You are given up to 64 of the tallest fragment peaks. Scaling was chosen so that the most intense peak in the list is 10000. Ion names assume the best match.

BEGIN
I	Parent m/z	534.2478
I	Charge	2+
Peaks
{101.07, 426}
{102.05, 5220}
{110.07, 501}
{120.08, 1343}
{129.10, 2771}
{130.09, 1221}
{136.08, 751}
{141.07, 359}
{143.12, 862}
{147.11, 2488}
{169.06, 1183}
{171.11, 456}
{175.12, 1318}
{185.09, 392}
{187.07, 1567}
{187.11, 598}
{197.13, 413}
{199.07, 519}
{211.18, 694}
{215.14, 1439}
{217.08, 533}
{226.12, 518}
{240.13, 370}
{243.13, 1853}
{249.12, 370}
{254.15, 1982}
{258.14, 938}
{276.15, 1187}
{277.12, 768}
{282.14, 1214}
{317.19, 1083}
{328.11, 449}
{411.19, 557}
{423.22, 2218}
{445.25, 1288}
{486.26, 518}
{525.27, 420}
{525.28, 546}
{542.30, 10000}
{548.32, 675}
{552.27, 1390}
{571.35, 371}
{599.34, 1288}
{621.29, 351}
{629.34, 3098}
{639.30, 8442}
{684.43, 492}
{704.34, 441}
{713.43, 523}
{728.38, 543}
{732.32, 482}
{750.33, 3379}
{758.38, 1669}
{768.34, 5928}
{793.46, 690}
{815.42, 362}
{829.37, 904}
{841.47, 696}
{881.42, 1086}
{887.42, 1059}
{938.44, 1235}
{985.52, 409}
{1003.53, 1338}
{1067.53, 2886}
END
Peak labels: 102.05 (a(1)); 120.08 (immonium F); 129.10 (y(1)-H2O); 130.09 (y(1)-NH3); 143.12 (int(GL-CO)); 147.11 (y(1)); 169.06 (b(2)-H2O); 171.11 (int(GL)); 187.07 (b(2)); 199.07 (int(ES-H2O)); 215.14 (int(LE-CO)); 217.08 (int(ES)); 243.13 (int(LE)); 249.12 (int(EF-CO)); 258.14 (y(2)-H2O); 276.15 (y(2)); 277.12 (int(EF)); 282.14 (b(3)-H2O); 411.19 (b(4)-H2O); 423.22 (y(3)); 552.27 (y(4)); 621.29 (y(5)-H2O); 639.30 (y(5)); 750.33 (y(6)-H2O); 768.34 (y(6)); 881.42 (y(7)); 938.44 (y(8))
Likeliest peptide: EGLESEFEK (firm, 99%)
Calculated mass: 1066.4819 Da
Share of listed intensity explained: 55%
Bonds covered: 8 of 8
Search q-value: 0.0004

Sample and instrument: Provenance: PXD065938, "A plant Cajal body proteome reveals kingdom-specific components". Species sampled: Nicotiana benthamiana. Recorded for this sample: material: leaf nuclear fractions and isolated Cajal bodies; extract: fluorescence-activated sorted nuclei and particles, crosslink reversed; method: label-free, Orbitrap Exploris 480, top20 HCD; pooled peak list. Digested with trypsin. Note that fragments of known charge are reported as if singly charged.